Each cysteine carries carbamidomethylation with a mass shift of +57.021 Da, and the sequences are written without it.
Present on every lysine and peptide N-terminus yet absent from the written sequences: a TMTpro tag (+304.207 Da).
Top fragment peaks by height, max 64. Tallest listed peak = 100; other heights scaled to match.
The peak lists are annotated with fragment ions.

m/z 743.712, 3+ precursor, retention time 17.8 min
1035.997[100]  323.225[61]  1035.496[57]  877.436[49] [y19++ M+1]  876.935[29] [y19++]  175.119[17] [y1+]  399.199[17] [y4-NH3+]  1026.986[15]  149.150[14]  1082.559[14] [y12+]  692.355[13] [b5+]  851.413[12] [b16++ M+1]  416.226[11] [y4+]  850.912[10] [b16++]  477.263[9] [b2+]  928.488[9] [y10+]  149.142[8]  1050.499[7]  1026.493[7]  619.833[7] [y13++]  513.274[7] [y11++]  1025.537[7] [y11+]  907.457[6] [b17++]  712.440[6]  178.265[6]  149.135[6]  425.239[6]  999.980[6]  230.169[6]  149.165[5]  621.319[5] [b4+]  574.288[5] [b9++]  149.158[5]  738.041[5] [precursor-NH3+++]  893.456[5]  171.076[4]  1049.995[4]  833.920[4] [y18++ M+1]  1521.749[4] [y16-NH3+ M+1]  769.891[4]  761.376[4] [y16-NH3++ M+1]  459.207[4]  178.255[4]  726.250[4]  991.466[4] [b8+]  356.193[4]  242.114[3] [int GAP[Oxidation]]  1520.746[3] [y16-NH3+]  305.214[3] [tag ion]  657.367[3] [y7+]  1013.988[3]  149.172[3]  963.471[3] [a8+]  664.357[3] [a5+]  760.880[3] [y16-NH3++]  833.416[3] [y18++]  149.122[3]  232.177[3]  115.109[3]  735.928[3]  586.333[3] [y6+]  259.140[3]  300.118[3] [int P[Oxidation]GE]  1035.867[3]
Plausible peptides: {"GDSGAP[Oxidation]GERGPP[Oxidation]GTAGIP[Oxidation]GAR": "likely"}
Precursor neutral mass: 2228.114 Da

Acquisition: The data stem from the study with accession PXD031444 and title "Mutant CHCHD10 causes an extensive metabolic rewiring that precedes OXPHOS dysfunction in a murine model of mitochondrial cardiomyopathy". Sample species: Mus musculus. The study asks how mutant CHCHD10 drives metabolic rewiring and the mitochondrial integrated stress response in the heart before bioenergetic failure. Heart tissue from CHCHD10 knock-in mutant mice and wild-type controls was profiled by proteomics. Recorded for this sample: material: heart. The protein sample was treated with trypsin for digestion. Recorded with HCD fragmentation (instrument: Orbitrap Fusion Lumos).